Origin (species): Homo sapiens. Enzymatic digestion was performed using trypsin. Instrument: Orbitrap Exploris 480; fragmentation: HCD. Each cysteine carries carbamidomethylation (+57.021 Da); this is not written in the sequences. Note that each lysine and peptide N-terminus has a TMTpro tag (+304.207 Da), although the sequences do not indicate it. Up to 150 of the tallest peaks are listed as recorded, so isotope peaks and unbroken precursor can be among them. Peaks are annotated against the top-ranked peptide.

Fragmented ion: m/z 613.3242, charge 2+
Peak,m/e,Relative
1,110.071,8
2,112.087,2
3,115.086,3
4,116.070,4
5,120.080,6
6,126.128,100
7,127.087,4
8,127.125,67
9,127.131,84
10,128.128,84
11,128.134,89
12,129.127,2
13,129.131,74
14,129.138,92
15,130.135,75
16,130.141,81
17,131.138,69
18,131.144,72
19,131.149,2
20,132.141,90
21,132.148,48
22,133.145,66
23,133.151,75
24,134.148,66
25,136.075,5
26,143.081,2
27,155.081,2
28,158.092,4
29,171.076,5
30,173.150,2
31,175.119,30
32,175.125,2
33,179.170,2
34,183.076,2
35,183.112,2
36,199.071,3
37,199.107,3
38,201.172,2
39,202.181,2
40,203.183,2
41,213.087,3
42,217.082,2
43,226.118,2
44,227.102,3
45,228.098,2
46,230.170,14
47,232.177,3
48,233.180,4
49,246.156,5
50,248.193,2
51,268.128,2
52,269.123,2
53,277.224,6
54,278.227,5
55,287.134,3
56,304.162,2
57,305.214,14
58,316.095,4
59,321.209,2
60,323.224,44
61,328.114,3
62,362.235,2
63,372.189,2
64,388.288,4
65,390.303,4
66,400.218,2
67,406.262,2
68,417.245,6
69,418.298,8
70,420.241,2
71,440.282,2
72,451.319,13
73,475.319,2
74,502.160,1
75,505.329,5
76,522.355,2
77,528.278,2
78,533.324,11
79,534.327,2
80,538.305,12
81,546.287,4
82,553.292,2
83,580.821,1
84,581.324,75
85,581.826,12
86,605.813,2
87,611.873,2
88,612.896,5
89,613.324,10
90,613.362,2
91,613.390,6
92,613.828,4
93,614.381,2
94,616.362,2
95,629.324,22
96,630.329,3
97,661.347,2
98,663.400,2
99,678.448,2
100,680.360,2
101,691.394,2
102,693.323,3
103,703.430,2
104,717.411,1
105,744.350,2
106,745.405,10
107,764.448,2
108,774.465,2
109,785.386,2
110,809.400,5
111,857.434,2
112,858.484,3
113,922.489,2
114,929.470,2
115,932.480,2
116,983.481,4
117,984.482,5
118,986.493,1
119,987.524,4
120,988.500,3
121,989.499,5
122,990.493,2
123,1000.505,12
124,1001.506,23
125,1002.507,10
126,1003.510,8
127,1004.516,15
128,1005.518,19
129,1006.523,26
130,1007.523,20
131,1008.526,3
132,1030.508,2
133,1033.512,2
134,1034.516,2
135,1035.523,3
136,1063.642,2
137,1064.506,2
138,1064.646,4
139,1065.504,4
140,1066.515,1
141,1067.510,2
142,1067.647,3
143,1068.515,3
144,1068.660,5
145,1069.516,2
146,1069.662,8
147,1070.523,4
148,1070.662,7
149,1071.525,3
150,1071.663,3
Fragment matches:
- y1 +R, 175.119
- y2 +E, 304.162
- y3 +I, 417.245
- y4 +E, 546.287
- y5 +M[Oxidation], 693.323
- b1 +L, 418.298
- b2 +D, 533.324
- b3 +M[Oxidation], 680.360
- b4 +E, 809.400
- b5 +I, 922.489
- y1-17, 158.092
- y2-17, 287.134
- y3-17, 400.218
- y4-18, 528.278
- y5-64, 629.324
- y6-64, 744.350
- b3-64, 616.362
- b4-64, 745.405
- b5-64, 858.484
- b6-64, 987.524
- b6-18, 1033.512
- a1, 390.303
- a2, 505.329
- p-64^2+, 581.324
- p^2+, 613.324
- imm. R-17, 112.087
- intact tag, 305.214
- reporter ion, 126.128
- reporter ion, 127.125
- reporter ion, 127.131
- reporter ion, 128.128
- reporter ion, 128.134
- reporter ion, 129.127
- reporter ion, 129.131
- reporter ion, 129.138
- reporter ion, 130.135
- reporter ion, 130.141
- reporter ion, 131.138
- reporter ion, 131.144
- reporter ion, 131.149
- reporter ion, 132.141
- reporter ion, 132.148
- reporter ion, 133.145
- reporter ion, 133.151
- reporter ion, 134.148
- b2 isotope, 534.327
- p-64^2+ isotope, 581.826
- p^2+ isotope, 613.828
- y5-64 isotope, 630.329
- b6-18 isotope, 1034.516
Plausible peptides:
* LDM[Oxidation]EIER, high
Calculated mass: 1224.6345 Da; Precursor error: -0.5 ppm; Intensity explained: 76%; Cleavages seen: 6 of 6; Precursor neutral mass: 1224.634 Da; Order not shown by the fragments: none